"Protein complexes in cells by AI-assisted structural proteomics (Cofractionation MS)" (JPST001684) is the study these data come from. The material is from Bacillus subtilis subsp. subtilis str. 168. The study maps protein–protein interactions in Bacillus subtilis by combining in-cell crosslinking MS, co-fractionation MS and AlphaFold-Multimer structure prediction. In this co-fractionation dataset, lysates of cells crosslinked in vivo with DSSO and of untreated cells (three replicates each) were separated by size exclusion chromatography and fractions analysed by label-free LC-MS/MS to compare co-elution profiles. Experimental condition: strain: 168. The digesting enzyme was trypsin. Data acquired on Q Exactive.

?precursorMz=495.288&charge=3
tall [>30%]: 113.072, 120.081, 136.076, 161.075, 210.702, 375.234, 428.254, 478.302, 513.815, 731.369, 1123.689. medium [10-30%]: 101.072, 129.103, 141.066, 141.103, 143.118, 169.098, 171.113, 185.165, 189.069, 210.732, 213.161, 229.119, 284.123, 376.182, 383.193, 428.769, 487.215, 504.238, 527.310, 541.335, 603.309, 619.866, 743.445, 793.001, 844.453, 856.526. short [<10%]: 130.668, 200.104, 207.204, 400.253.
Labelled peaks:
* 376.182 = y3
* 504.238 = y4
* 603.309 = y5
* 731.369 = y7
* 844.453 = y8
* 171.113 = b2
* 428.254 = b5
* 541.335 = b6
* 129.103 = y1-H2O
* 487.215 = y4-NH3
* 143.118 = a2
* 400.253 = a5
* 101.072 = Imm-Q
Candidate peptides: {"LGSAVIVLGAVQNDK": "almost certain"}
PTMs: none | Chemical formula: C65H114N18O21 | Monoisotopic mass: 1482.8406 Da | Cleavages seen: 8 of 14 | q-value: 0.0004 | Protein: Alanine--tRNA ligase (alaS, O34526) | Measured neutral mass: 1482.842 Da | Order not fixed by the main ion series: L1-G2, S3-V5, G9-A10, N13-K15